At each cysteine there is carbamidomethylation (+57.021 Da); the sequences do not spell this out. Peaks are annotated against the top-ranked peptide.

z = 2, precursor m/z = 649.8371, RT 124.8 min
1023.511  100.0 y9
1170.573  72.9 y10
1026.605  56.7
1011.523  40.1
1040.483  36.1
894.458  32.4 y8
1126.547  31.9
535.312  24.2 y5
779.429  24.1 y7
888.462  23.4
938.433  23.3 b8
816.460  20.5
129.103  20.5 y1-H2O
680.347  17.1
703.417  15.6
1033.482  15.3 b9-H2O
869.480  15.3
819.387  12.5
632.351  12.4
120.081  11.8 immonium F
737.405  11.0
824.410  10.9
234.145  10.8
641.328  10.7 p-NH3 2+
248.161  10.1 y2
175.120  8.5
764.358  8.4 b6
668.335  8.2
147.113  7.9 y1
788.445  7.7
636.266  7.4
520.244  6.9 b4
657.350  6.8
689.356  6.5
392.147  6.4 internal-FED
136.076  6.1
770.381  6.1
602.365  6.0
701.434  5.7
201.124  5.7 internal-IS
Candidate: KFEDMISSLTK
Assignment confidence: near certain
Lower-ranked matches: none
PTMs: none
Molecular formula: C57H95N13O19S
Theoretical neutral mass: 1297.6588 Da
Explained intensity: 50%
Bonds covered: 8 of 10
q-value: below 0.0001
From protein: YOU2 family C2C2 zinc finger protein (BN1205_010930, B9PV74)
Position in protein: 25-35
Protein's organism: Toxoplasma gondii
Neutral mass: 1297.660 Da

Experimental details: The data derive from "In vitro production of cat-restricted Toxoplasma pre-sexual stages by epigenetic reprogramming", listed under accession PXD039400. The study covers Homo sapiens and Toxoplasma gondii RH. Recorded for this sample: strain: RH AP2XII-1 mAID / AP2XI-2 mAID; material: infected human foreskin fibroblast cells; genotype: AP2XII-1 and AP2XI-2 conditional double knockdown (auxin-inducible degron); treatment: indole-3-acetic acid (AP2 depletion); time: 48 h; medium: DMEM with 10% fetal bovine serum. Protein cleavage by trypsin. Mass spectrometer used: Q Exactive HF.